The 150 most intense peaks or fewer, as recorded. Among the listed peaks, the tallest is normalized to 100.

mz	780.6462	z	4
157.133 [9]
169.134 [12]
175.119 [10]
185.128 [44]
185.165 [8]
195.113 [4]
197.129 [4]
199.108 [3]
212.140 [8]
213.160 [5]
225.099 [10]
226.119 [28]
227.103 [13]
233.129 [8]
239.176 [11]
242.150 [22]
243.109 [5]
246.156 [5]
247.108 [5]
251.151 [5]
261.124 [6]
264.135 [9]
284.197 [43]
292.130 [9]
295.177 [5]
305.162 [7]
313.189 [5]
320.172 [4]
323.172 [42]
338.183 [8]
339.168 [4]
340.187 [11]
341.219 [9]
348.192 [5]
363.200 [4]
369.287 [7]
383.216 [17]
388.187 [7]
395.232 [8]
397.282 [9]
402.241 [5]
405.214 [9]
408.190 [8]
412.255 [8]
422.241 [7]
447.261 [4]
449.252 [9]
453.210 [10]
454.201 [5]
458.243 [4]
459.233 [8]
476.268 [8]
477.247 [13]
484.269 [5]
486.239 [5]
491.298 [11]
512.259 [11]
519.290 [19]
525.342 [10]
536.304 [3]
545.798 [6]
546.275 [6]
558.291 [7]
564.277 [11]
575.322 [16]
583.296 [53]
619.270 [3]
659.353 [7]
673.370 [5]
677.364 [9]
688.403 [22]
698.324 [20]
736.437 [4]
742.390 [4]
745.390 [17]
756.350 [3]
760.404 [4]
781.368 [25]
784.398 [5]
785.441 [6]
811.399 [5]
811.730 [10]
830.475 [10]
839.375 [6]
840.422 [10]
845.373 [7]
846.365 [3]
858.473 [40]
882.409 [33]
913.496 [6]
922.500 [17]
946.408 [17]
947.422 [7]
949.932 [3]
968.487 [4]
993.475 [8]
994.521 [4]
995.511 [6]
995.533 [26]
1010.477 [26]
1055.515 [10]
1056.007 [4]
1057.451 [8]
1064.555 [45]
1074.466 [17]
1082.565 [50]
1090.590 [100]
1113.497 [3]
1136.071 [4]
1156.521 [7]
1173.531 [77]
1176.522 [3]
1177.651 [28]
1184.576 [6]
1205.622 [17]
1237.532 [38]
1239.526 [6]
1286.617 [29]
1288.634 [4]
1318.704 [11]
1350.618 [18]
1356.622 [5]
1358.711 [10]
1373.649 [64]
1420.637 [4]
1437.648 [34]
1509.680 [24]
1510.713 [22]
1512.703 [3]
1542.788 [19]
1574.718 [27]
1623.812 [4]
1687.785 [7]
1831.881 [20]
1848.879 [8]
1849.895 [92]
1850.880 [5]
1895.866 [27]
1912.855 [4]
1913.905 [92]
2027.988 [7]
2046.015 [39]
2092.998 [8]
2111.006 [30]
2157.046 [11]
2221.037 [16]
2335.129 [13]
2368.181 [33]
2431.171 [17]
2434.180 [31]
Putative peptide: LAVIQYPPQPVPELHSIYQTM[Oxidation]DAEHAR
P(correct): 0.99
Mods: oxidation on M21; Precursor error: +0.3 ppm; Matched intensity: 56%; Backbone bonds with an ion: 22 of 26; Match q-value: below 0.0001; Protein match: Uncharacterized protein (g.2471, A0A1B6ETF6); Position in protein: 70-96; Order not shown by the fragments: L1-A2, P8-Q9, P10-V11, P12-E13
Ion assignments: 157.13 a2; 175.12 y1; 185.13 b2; 246.16 y2; 284.20 b3; 320.17 int(LHS-H2O); 323.17 int(PPQ); 338.18 int(LHS); 340.19 int(PEL); 341.22 int(VIQ); 369.29 a4; 383.22 y3; 397.28 b4; 405.21 int(IQY); 412.26 int(AVIQ); 422.24 int(PQPV); 477.25 int(PELH); 486.24 int(QYPP); 512.26 y4; 525.34 b5; 564.28 int(PELHS); 583.30 y5; 619.27 y10++; 673.37 int(PVPELH); 677.36 int(PELHSI); 688.40 b6; 698.32 y6; 811.40 y21+++; 811.73 y21+++ 13C; 845.37 y7; 882.41 y8-CH4SO; 946.41 y8; 1055.52 y18++; 1057.45 y9-NH3; 1074.47 y9; 1090.59 b10-NH3; 1173.53 y10-CH4SO; 1237.53 y10; 1286.62 y11-CH4SO; 1350.62 y11; 1373.65 y12-CH4SO; 1420.64 y12-NH3; 1437.65 y12; 1510.71 y13-CH4SO; 1574.72 y13; 1687.79 y14; 1849.90 y16-CH4SO; 1895.87 y16-H2O; 1913.91 y16; 2046.02 y18-CH4SO; 2093.00 y18-NH3; 2221.04 y19-NH3; 2335.13 y20; 2368.18 y21-CH4SO

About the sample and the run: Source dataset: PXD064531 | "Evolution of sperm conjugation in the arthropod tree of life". Experimental condition: organism: Cuerna striata; material: spermatostyles (pooled from several males); extract: SDS-PAGE gel slice, in-gel tryptic digest; fraction: gel slice 4. The protease used was trypsin. The mass spectrometer was Orbitrap Fusion Lumos.